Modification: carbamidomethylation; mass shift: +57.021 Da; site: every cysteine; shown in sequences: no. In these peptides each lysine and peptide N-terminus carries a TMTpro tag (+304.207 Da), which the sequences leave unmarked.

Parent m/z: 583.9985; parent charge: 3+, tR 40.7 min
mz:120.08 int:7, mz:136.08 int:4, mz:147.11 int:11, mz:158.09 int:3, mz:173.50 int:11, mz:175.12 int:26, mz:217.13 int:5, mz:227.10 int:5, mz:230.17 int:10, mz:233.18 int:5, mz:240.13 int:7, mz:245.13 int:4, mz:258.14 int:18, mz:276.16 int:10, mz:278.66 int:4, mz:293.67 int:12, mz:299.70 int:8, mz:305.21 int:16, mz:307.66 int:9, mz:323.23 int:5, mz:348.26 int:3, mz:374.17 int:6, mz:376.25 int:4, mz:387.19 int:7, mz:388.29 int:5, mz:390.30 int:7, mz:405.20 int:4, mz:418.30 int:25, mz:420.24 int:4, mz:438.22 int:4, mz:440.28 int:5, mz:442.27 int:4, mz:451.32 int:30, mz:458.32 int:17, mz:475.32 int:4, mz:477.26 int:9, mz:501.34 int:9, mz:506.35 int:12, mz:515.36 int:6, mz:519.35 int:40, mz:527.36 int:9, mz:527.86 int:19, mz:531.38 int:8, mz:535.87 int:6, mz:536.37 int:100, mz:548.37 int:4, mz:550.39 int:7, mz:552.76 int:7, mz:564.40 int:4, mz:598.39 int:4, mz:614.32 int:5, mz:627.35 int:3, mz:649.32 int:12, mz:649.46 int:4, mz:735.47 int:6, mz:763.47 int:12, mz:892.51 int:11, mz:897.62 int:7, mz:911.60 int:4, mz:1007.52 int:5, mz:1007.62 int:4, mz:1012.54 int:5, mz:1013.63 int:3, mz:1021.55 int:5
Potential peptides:
#1 DGHFNPEVVK | 90%
PTMs: only the fixed ones
Precursor mass error: +1.7 ppm
Protein: Nuclear factor related to kappa-B-binding protein (Nfrkb, D4A421)
Location: 113-122
Organism: Rattus norvegicus
Observed mass: 1748.974 Da
Residues whose order the peaks leave open: F4-N5, P6-E7
Explained peaks:
- y1+, 451.32
- tag ion, 305.21
- b3++, 307.66
- b2+, 477.26
- immonium F, 120.08
- y2+, 550.39
- b3+, 614.32
- b1+, 420.24
- b5++, 438.22
- y3+, 649.46

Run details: The sample was sourced from Rattus norvegicus. Sample details: material: whole brain. Protease: trypsin. Acquisition: HCD on Orbitrap Fusion.